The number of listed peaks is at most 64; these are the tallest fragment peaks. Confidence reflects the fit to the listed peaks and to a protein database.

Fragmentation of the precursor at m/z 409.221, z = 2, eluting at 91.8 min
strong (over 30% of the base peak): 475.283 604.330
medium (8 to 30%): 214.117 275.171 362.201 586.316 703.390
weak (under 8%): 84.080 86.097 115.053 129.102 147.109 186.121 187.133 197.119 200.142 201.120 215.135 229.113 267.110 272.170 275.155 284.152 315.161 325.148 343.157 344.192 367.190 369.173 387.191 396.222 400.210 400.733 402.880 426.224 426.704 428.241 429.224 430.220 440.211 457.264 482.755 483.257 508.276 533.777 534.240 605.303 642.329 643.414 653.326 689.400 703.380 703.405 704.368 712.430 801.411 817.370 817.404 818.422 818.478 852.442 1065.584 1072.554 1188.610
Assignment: GGVEISGAK [95%]
Monoisotopic mass: 816.4341 Da; Intensity explained: 60%; Bond coverage: 6 of 8; Order not shown by the fragments: G7-A8
Marked peaks:
  84.08 imm(K-NH3)
  86.10 imm(L/I)
  129.10 y1-H2O
  147.11 y1
  186.12 a3
  201.12 y2-NH3
  214.12 b3
  275.17 y3
  325.15 b4-H2O
  343.16 b4
  344.19 y4-H2O
  362.20 y4
  400.21 p-H2O++
  475.28 y5
  586.32 y6-H2O
  604.33 y6
  653.33 b8-H2O
  703.41 y7

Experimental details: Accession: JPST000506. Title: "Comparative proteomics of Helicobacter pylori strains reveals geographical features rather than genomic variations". The sample: organism: Helicobacter pylori. Digestion: trypsin.